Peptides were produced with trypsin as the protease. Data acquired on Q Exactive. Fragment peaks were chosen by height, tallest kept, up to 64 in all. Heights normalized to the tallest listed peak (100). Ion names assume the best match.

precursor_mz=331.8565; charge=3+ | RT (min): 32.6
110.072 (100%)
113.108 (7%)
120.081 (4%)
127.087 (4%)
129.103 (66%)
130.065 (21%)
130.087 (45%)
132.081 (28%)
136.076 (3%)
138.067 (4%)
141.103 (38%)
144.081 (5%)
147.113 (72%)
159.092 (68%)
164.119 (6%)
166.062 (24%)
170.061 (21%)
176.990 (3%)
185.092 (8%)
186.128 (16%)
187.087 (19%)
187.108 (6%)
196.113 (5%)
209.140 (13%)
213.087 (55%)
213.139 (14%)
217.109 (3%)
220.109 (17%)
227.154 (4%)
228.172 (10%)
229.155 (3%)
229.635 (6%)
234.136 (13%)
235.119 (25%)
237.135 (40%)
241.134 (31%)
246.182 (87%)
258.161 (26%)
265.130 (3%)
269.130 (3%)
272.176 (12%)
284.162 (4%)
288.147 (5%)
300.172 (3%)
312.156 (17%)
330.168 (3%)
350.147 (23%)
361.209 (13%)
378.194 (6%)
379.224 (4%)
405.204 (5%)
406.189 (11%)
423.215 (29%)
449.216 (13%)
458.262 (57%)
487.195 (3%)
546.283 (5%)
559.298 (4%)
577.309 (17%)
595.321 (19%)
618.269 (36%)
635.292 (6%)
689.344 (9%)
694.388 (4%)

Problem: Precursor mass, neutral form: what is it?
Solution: Multiplying (m/z − 1.00728) by 3 gives a neutral mass of 992.548 Da.

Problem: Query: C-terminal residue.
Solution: K, lysine.

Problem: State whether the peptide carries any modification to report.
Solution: No modification to report.

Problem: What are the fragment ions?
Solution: 110.07 (imm. H); 129.10 (y1-H2O); 130.09 (y1-NH3); 147.11 (y1); 159.09 (imm. W); 185.09 (internal PD-CO); 209.14 (internal VH-CO); 213.09 (internal PD); 228.17 (y2-H2O); 229.16 (y2-NH3); 229.64 (y4++); 235.12 (internal HP); 237.14 (internal VH); 246.18 (y2); 272.18 (a2); 300.17 (b2); 312.16 (internal PDV); 350.15 (internal HPD); 361.21 (y3); 423.22 (internal WVH); 449.22 (internal VHPD); 458.26 (y4); 577.31 (y5-H2O); 595.32 (y5); 694.39 (y6)

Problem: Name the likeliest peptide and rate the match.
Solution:
- LWVHPDVK (0.99)

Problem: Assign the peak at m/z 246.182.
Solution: The identity of the m/z 246.182 peak is y2: the last 2 residues (VK), charge 1+.

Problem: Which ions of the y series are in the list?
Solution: y1, y2, y3, y4, y5 and y6.

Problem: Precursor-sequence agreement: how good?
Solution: The theoretical m/z is 331.8554, which gives an error of +3.3 ppm.

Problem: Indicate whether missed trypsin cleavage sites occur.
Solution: No missed cleavages.